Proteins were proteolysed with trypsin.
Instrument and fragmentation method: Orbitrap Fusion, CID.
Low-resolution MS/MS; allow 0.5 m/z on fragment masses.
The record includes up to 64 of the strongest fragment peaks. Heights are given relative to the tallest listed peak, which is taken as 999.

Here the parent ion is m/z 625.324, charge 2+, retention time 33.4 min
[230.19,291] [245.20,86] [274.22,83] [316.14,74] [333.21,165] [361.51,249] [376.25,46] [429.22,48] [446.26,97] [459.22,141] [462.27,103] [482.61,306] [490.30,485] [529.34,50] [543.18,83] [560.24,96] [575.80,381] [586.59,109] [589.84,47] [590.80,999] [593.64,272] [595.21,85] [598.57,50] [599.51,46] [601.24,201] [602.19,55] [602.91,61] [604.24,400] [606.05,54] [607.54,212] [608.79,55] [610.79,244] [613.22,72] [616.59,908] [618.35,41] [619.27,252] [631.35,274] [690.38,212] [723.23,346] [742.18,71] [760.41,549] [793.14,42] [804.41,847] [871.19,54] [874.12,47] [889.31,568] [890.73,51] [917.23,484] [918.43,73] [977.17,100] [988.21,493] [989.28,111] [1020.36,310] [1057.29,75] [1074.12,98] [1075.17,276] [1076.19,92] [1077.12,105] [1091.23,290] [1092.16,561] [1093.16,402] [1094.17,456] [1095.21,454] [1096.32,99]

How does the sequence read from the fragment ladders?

Neutral precursor mass: 1248.633 Da, from m/z 625.324 at charge 2+.

y ladder, starting at 19.018 for water plus a proton, read from the C-terminus:
y 446.26: +427.24 = residues not identified by this step
y 560.24: +113.98 = N
y 631.35: +71.11 = A
y 760.41: +129.06 = E
y 889.31: +128.90 = E
What remains between the final y ion and the whole peptide (MH+)? 360.33 = M with the terminal +229.16

b series, N-terminal end first, starting from the mass of a proton (1.007):
b2 490.30: +489.29 = a gap that could be E + M, or F + L/I, or L/I + M(+15.99), or P + Y, after taking off the terminal +229.16
b3 619.27: +128.97 = E
b4 690.38: +71.11 = A
b5 804.41: +114.03 = N
b6 917.23: +112.82 = L/I
The gap from the last b ion to the whole peptide (MH+, less water) is 314.40, which corresponds to a gap that could be Q + W

What the steps support is [TMT6plex]-MEEANL(314.40 Da); they leave the rest open. L stands for leucine or isoleucine, which have the same mass.

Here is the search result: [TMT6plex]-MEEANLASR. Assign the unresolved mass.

ASR weighs 314.170, for the gap of 314.40.
Total: 1248.634 Da calculated, 1248.633 Da from the precursor.

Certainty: confident
Fragment ions:
446.26: y4
560.24: y5
631.35: y6
760.41: y7
889.31: y8
490.30: b2
619.27: b3
690.38: b4
804.41: b5
917.23: b6
245.20: y2-NH3
429.22: y4-NH3
543.18: y5-NH3
613.22: y6-H2O
601.24: b3-H2O
462.27: a2
333.21: y3 or a1
616.59: prec-H2O^2+
602.19: b3-H2O isotope